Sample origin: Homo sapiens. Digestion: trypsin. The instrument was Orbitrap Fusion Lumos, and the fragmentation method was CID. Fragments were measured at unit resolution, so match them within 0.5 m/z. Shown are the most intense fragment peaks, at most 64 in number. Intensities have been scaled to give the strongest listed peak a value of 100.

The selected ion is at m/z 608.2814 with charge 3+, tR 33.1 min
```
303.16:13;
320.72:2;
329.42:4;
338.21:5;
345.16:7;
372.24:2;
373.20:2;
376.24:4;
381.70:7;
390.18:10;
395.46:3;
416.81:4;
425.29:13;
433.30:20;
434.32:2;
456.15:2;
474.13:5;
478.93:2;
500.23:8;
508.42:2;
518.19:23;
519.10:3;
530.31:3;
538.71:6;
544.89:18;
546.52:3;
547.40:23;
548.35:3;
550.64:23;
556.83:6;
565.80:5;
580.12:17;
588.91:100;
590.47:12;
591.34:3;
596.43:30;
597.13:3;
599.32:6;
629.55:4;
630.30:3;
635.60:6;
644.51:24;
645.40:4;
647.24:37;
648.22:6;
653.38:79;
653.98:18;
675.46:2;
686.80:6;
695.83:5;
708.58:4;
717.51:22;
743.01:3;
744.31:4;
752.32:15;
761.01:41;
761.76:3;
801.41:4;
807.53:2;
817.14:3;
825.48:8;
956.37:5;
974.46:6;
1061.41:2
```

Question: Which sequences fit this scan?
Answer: (+42.01)-MESQEPTESSQNGK(+229.16)
P(correct): 99%
Other possibilities: nothing close

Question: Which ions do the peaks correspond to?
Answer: b2 303.16; y1 376.24; b3 390.18; y6^2+ 425.29; y2 433.30; y2 isotope 434.32; b4-H2O 500.23; b4 518.19; b4 isotope 519.10; y3-NH3 530.31; y3 547.40; y3 isotope 548.35; y9^2+ 588.91; y10-H2O^2+ 644.51; b5 647.24; b5 isotope 648.22; y10^2+ 653.38; y4 675.46; b12^2+ 695.83; y11^2+ 717.51; b6 744.31; y12^2+ 761.01; y13^2+ 825.48; b8-H2O 956.37; b8 974.46; b9 1061.41